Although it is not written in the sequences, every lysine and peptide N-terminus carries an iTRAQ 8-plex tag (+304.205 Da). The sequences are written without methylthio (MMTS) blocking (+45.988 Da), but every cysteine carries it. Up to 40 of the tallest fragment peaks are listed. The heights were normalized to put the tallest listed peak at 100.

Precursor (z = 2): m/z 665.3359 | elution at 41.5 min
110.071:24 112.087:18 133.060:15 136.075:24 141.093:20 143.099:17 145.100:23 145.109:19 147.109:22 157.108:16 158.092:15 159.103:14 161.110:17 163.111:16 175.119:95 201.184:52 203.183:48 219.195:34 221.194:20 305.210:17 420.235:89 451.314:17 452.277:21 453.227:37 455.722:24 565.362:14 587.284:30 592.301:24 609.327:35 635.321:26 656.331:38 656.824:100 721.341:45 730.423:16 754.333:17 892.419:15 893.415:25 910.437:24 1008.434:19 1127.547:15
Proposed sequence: DWDRFMR
Probability correct: 90%
Modifications: only the fixed ones; Calculated mass: 1328.6602 Da; Precursor error: -2.3 ppm; Share of listed intensity explained: 53%; Backbone bonds with an ion: 4 of 6; Precursor neutral mass: 1328.657 Da; Residues the ladder does not order: W2-D3, F5-M6
Peak identities: 112.09 = R-17 immonium; 157.11 = y1-18; 158.09 = y1-17; 175.12 = y1; 305.21 = whole tag; 420.24 = b1; 453.23 = y3; 455.72 = y6(2+); 592.30 = y4-17; 609.33 = y4; 656.33 = p-18(2+); 656.82 = p-17(2+); 721.34 = b3; 892.42 = y6-18; 893.42 = y6-17; 910.44 = y6

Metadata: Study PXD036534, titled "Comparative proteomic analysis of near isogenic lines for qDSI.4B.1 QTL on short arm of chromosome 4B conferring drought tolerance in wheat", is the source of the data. The sample under study is from Triticum aestivum. Recorded for this sample: strain: near-isogenic line pair qDSI.4B.1-8; material: flag leaf; time: 7 days after anthesis; fraction: 8. The sample was digested using trypsin. The measurements were made on Q Exactive HF.